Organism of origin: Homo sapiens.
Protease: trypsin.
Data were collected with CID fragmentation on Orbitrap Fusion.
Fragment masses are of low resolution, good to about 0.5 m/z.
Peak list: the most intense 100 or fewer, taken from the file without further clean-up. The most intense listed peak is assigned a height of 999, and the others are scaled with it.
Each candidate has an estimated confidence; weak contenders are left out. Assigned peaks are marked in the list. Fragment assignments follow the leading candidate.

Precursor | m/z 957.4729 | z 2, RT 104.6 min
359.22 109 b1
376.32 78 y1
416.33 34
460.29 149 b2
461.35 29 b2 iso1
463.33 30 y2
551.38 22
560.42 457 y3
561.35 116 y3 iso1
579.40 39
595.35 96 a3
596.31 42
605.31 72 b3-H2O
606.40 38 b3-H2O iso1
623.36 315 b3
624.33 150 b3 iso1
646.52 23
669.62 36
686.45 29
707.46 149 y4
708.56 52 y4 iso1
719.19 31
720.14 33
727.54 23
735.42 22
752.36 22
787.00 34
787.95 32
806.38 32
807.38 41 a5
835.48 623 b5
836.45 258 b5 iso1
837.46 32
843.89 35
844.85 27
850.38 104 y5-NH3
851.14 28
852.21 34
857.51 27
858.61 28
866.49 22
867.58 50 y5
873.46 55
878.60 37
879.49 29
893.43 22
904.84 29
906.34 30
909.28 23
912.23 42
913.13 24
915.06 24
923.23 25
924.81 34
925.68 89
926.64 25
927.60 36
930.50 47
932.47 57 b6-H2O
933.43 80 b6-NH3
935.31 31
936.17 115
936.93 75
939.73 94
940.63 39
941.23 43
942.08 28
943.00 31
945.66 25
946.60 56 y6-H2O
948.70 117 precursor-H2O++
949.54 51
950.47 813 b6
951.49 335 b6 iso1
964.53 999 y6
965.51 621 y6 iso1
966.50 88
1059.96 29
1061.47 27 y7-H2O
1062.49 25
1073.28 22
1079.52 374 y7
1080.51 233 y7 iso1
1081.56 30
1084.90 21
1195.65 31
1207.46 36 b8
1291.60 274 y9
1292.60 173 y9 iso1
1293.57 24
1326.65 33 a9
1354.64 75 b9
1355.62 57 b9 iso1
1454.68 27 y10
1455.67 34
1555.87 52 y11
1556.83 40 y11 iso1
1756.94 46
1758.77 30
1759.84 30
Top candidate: [TMT6plex]-ETYPDDPC[Carbamidomethyl]FPSK[TMT6plex] - 99%
Chemical formula: C80[13C]8H130N16[15N]2O27S
Error: +1.6 ppm
Matched intensity: 77%
Source protein: Structural maintenance of chromosomes flexible hinge domain-containing protein 1 (SMCHD1, A6NHR9)
Position in protein: 437-448
Order not fixed by the main ion series: P4-D5